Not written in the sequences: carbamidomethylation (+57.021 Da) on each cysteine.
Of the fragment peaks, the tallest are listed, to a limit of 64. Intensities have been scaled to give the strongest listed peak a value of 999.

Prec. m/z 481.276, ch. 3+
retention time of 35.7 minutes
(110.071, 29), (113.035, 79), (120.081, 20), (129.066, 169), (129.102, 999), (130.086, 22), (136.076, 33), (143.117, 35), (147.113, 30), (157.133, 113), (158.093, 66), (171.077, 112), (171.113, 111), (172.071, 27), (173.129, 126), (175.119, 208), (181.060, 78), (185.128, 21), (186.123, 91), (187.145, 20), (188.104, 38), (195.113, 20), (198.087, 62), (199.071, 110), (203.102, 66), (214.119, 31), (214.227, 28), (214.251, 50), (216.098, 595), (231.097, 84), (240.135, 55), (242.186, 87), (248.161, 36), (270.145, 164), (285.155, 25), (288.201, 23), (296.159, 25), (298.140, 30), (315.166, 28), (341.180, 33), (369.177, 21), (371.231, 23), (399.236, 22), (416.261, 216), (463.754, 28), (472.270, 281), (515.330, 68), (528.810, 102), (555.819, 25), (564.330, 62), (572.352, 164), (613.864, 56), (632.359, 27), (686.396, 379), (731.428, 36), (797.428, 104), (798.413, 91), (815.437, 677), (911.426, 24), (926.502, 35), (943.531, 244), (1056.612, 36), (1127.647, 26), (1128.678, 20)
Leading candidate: TNVALKENGVQLR
Confidence: confident, 99%
Mods: none
Theoretical neutral mass: 1440.8049 Da
Matched intensity: 65%
Source protein: Septin-7 (DPMN_193082, A0A9D3Y618)
Protein positions: 158-170
Protein's organism: Dreissena polymorpha
Order taken from the database: T1-N2
Assigned peaks: 143.117 internal VA-CO | 157.133 internal AL-CO | 158.093 y1-NH3 | 171.113 internal VA | 172.071 internal NG | 175.119 y1 | 185.128 internal AL | 186.123 internal NV-CO | 188.104 a2 | 198.087 b2-H2O | 199.071 b2-NH3 | 214.119 internal NV | 216.098 b2 | 242.186 internal LK | 285.155 internal NVA | 288.201 y2 | 298.140 b3-NH3 | 315.166 b3 | 369.177 b4-NH3 | 371.231 internal LKE | 399.236 y3-NH3 | 416.261 y3 | 463.754 y8-NH3 2+ | 472.270 y8 2+ | 515.330 y4 | 528.810 y9 2+ | 555.819 y10-NH3 2+ | 564.330 y10 2+ | 572.352 y5 | 613.864 y11 2+ | 686.396 y6 | 797.428 y7-H2O | 798.413 y7-NH3 | 815.437 y7 | 926.502 y8-NH3 | 943.531 y8 | 1056.612 y9 | 1127.647 y10

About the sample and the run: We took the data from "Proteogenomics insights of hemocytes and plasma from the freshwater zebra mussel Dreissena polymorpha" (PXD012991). The biological source of the sample is Dreissena polymorpha. Protease: trypsin. MS/MS acquired on Q Exactive.